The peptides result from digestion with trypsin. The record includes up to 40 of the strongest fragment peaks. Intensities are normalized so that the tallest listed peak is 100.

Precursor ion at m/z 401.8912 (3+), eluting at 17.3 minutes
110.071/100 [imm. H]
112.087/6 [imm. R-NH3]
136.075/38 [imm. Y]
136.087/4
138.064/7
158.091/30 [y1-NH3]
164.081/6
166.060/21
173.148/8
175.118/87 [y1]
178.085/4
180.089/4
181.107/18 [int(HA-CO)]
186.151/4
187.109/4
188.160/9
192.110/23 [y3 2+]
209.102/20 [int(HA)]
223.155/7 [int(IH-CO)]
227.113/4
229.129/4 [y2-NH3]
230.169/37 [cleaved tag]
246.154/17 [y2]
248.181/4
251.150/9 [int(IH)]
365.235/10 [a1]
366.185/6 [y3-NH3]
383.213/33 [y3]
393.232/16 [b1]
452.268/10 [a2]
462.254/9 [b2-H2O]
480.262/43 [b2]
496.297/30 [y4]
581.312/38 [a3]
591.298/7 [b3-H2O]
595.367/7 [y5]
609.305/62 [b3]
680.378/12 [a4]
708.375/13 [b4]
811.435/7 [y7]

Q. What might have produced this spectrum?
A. [+229.1629]-YSEVIHAR
Estimated confidence: 99%

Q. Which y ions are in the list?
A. y1, y2, y3, y4, y5 and y7.

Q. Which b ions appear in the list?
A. b1, b2, b3 and b4.